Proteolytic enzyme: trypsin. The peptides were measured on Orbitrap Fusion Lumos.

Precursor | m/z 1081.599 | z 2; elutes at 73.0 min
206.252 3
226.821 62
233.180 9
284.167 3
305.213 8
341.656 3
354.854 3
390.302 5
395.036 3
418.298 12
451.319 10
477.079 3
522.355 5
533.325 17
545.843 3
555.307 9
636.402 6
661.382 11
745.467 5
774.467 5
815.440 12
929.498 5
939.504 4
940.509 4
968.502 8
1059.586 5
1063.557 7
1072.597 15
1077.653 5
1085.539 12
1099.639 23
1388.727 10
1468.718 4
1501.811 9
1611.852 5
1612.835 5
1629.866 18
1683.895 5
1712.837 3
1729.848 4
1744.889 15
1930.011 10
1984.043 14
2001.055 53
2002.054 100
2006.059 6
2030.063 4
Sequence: (tmtpro)-IDQLSSDVQTLNAK(tmtpro) and a sodium ion in place of a proton (+21.982 Da), position not fixed by the fragments
Estimated probability: 90%
Neutral mass: 2161.183 Da
Ion assignments: [(1629.866, "y12"), (533.325, "b2"), (1072.597, "p-H2O^2"), (1744.889, "y13"), (418.298, "b1"), (815.440, "y12^2"), (1085.539, "b7"), (661.382, "b3"), (451.319, "y1"), (1388.727, "y10"), (1501.811, "y11"), (305.213, "tag ion"), (636.402, "y3"), (1612.835, "y12-NH3"), (774.467, "b4"), (1077.653, "y7"), (390.302, "a1"), (522.355, "y2"), (1611.852, "y12-H2O")]